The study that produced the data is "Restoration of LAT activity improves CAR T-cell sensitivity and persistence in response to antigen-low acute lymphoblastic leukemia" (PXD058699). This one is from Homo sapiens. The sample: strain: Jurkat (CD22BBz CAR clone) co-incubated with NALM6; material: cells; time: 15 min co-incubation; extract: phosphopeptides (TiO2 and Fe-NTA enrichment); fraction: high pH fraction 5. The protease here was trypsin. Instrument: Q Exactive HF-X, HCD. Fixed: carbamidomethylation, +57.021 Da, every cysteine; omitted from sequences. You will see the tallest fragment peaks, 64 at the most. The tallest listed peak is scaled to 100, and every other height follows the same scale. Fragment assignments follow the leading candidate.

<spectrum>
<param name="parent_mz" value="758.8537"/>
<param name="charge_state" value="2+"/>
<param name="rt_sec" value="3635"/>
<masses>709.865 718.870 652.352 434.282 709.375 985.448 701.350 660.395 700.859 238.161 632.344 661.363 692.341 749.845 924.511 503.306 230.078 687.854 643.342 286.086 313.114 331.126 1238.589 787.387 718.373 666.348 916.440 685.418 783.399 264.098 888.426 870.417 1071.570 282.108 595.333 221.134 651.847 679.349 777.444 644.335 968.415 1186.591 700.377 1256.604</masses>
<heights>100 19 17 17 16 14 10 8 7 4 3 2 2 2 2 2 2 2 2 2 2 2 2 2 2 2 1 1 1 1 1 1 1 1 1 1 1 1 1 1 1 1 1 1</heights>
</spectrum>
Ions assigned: 238.16 (y2), 434.28 (y4), 1186.59 (y9), 701.35 (y11++), 230.08 (b2), 331.13 (b3), 787.39 (b6), 916.44 (b7), 221.13 (y2-NH3), 503.31 (y5-H3PO4), 632.34 (y6-H3PO4), 595.33 (y10-H3PO4++), 652.35 (y11-H3PO4++), 692.34 (y11-H2O++), 313.11 (b3-H2O), 985.45 (b8-H3PO4), 1238.59 (b11-H3PO4), 709.87 (precursor-H3PO4++), 749.85 (precursor-H2O++)
Candidate peptides: {"DNTFFR(+6.02)ES(+79.97)PVGR(+6.02)": "99%"}
Modifications: a heavy SILAC label on R6, phosphorylation on S8 and a heavy SILAC label on R12
Share of listed intensity explained: 70%
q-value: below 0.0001
Protein's organism: Homo sapiens
Precursor neutral mass: 1515.693 Da
Order taken from the database: F4-R6, P9-V10, G11-R12